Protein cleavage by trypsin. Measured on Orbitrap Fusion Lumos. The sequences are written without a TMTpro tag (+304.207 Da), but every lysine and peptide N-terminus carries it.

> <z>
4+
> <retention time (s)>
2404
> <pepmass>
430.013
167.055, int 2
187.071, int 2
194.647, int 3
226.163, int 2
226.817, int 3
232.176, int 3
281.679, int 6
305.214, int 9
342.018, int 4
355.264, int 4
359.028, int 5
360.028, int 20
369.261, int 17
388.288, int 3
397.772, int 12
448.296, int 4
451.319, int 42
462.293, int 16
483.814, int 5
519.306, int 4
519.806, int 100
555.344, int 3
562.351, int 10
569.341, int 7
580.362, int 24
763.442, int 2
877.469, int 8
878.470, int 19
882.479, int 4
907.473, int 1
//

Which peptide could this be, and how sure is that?
KGEDVEK
Confidence: 0.99

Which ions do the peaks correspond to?
b4++ 519.806, y1 451.319, y2 580.362, b1++ 369.261, b3++ 462.293, b2++ 397.772, y2-H2O 562.351, cleaved tag 305.214, b5++ 569.341, y2-H2O++ 281.679, y1++ 226.163, int(GE) 187.071